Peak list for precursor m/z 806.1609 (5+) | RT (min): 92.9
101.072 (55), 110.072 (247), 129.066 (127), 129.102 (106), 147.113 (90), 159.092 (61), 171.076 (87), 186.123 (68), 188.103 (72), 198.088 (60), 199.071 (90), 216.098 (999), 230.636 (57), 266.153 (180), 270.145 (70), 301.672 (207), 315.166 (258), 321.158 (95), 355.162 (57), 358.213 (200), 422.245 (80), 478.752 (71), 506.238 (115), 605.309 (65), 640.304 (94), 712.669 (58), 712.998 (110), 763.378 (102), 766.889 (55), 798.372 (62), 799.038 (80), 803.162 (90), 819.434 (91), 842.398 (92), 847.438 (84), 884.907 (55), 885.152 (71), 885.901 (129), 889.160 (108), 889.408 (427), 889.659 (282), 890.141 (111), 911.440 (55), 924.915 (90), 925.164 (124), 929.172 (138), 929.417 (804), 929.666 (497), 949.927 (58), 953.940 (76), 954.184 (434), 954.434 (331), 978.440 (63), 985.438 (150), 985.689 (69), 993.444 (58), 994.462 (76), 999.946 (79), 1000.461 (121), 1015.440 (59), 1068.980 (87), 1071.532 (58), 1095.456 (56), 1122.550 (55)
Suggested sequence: TNVC[+57.0215]GMIQGTRDDADWAHGDSSQPEQVDHTLVGQC[+71.0371]K (prob. 0.40); alternatively other (prob. 0.60)
Fragment assignments:
Imm-Q: 101.072
Imm-H: 110.072
y1-H2O: 129.102
y1: 147.113
Imm-W: 159.092
a2: 188.103
b2-H2O: 198.088
b2-NH3: 199.071
b2: 216.098
b3: 315.166
y2: 321.158
internal QPE: 355.162
y8 2+: 478.752
y4: 506.238
y5: 605.309
y19 3+: 712.669
y19 3+ M+1: 712.998
y21 3+: 798.372
y7: 819.434
y9: 1071.532

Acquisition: The sample was obtained from Mus musculus. Experimental condition: genotype: wild type; material: kidney; extract: integral membrane fraction (carbonate-extracted); time: adult. Peptides were generated by digestion with trypsin.